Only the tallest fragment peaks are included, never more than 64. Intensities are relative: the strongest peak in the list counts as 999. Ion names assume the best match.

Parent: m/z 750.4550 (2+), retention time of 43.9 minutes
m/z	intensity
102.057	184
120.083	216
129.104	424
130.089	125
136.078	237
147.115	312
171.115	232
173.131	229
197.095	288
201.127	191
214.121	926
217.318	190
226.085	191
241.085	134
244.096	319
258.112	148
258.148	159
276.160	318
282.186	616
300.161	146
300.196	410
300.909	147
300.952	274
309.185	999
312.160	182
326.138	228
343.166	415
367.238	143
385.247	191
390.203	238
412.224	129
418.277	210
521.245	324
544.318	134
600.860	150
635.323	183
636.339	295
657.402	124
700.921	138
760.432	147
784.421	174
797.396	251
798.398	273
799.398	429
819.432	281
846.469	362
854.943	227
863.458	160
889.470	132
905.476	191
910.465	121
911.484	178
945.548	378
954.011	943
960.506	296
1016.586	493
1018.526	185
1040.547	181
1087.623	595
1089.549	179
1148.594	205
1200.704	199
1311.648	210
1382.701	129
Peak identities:
147.115: y1 +K
846.469: y7
945.548: y8 +V
1016.586: y9 +A
1087.623: y10 +A
544.318: y10++
1200.704: y11 +L
600.860: y11++
657.402: y12++ +L
700.921: y13++ +S
300.196: b3 +VSL
129.104: y1-H2O
130.089: y1-NH3
282.186: b3-H2O
385.247: internal SLLA
102.057: imm E
Putative IDs:
* VSLLAAVNQESIKK	firm
Modified residues: none
Error: +15.7 ppm
Explained intensity: 28%
Backbone bonds with an ion: 8 of 13
Protein: Alanine--tRNA ligase (alaS, A0AAW8RDL1)
Location: 818-831
Protein's organism: Carnobacterium divergens
Precursor neutral mass: 1498.895 Da
Residues the ladder does not order: N8-K13
Another precursor seems to contribute: VAEIEAEGDVATGIK (2+, m/z 751.40): b2 171.115, b3 300.161, y8 760.432, b8 799.398, y9 889.470, y10 960.506

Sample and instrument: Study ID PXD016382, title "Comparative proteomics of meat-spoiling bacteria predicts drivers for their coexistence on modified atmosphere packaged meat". Sample conditions: material: bacterial cells; medium: meat simulation medium; time: exponential growth phase. Proteolysis was carried out with trypsin. These are HCD spectra acquired on Q Exactive HF-X.